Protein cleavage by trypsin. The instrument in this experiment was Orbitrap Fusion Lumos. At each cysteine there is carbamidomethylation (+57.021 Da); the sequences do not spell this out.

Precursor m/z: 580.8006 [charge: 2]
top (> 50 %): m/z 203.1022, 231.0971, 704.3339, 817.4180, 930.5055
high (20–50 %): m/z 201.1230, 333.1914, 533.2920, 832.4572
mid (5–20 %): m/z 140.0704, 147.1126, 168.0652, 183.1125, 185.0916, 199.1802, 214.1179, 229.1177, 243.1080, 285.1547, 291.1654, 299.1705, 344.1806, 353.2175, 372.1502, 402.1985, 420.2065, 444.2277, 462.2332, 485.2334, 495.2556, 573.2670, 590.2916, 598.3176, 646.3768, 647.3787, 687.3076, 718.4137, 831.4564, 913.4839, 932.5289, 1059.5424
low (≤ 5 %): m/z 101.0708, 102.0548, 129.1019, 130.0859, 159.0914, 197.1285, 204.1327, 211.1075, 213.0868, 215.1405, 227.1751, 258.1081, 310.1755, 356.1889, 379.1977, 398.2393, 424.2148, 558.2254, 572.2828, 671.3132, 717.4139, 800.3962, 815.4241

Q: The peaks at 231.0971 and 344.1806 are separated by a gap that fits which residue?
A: With a residue mass of 113.0841, leucine or isoleucine (L/I) matches the gap of 113.0835.

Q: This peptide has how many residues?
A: The peptide is 9 residues long.

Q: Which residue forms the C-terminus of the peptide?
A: Residue: lysine (K).

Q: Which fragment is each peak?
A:
m/z 101.0708: Imm-Q
m/z 102.0548: Imm-E
m/z 129.1019: y1-H2O
m/z 130.0859: y1-NH3
m/z 147.1126: y1
m/z 159.0914: Imm-W
m/z 199.1802: int. IL-CO
m/z 203.1022: a2
m/z 213.0868: b2-H2O
m/z 227.1751: int. IL
m/z 231.0971: b2
m/z 243.1080: int. NQ
m/z 258.1081: int. QE
m/z 333.1914: y2
m/z 344.1806: b3
m/z 356.1889: int. LNQ
m/z 372.1502: int. NQE
m/z 444.2277: y3-H2O
m/z 462.2332: y3
m/z 485.2334: int. LNQE
m/z 558.2254: int. NQEW
m/z 572.2828: p-NH3(2+)
m/z 573.2670: y4-NH3
m/z 590.2916: y4
m/z 687.3076: y5-NH3
m/z 704.3339: y5
m/z 800.3962: y6-NH3
m/z 817.4180: y6
m/z 913.4839: y7-NH3
m/z 930.5055: y7
m/z 1059.5424: y8

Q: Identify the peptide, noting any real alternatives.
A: TEILNQEWK
Estimated confidence: 0.99
Close rivals: n/a

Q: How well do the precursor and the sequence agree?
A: The error is -0.6 ppm relative to the theoretical m/z of 580.8009.

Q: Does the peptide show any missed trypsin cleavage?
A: No, none.